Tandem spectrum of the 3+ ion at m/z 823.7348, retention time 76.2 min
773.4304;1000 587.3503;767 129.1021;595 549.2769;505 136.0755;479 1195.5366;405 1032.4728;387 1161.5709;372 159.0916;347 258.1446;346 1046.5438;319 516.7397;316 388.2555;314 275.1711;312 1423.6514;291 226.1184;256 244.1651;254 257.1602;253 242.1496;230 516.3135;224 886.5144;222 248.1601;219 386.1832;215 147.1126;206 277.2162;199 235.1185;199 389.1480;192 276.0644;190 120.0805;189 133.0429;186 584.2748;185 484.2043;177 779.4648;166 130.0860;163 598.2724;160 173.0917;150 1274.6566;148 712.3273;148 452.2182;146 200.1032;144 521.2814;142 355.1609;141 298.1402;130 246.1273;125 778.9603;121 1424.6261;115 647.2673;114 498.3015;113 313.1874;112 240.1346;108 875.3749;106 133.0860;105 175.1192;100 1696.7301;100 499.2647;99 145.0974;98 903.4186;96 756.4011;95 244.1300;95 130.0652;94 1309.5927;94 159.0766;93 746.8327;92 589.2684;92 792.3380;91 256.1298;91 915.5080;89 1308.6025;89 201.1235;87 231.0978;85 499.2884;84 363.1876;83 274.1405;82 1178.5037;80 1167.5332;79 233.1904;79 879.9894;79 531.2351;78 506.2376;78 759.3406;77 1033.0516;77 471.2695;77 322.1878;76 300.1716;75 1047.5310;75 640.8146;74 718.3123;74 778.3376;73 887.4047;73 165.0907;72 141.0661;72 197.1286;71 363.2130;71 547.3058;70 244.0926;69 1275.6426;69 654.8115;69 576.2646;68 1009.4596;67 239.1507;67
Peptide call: ADKPHPQEEYLDC[Carbamidomethyl]LWAQIQK
Match probability: 99%
Runners-up: none in contention
Molecular formula: C110H165N29O34S
Theoretical neutral mass: 2468.1794 Da
Mass error: +1.3 ppm
Bonds covered: 13 of 19
From protein: Nuclear cap-binding protein subunit 1 (NCBP1, Q09161)
Protein positions: 219-238
Species: Homo sapiens
Precursor neutral mass: 2468.183 Da
Residues whose order the peaks leave open: A1-H5, P6-E8
Marked peaks: [(147.11, "y1"), (275.17, "y2"), (388.26, "y3"), (516.31, "y4"), (587.35, "y5"), (773.43, "y6"), (886.51, "y7"), (1046.54, "y8"), (1161.57, "y9"), (1274.66, "y10"), (549.28, "b5"), (452.22, "b8++"), (1032.47, "b9"), (516.74, "b9++"), (1195.54, "b10"), (598.27, "b10++"), (654.81, "b11++"), (1423.65, "b12"), (712.33, "b12++"), (792.34, "b13++"), (129.10, "y1-H2O"), (130.09, "y1-NH3"), (257.16, "y2-H2O"), (258.14, "y2-NH3"), (498.30, "y4-H2O"), (499.29, "y4-NH3"), (756.40, "y6-NH3"), (298.14, "b3-NH3"), (1178.50, "b10-NH3"), (589.27, "b10-H2O++"), (159.08, "a2"), (521.28, "a5"), (200.10, "internal AQ"), (226.12, "internal PQ"), (235.12, "internal PH"), (242.15, "internal QI"), (244.13, "internal DK"), (276.06, "internal DC[Carbamidomethyl]"), (300.17, "internal LW"), (313.19, "internal AQI"), (355.16, "internal PQE"), (363.21, "internal KPH"), (386.18, "internal WAQ"), (389.15, "internal LDC[Carbamidomethyl]"), (484.20, "internal PQEE"), (499.26, "internal LWAQ"), (531.24, "internal C[Carbamidomethyl]LWA"), (647.27, "internal PQEEY"), (718.31, "internal PHPQEE"), (133.04, "imm(C(cam))"), (136.08, "imm(Y)"), (159.09, "imm(W)")]

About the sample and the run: Organism of origin: Homo sapiens. Experimental condition: clinical group: histologically normal; time: adult; material: B cells; extract: basic reversed-phase peptide fractionation; method: basic reversed-phase fractionation, LTQ Orbitrap Elite; fraction: 17. How were the ions fragmented? By HCD.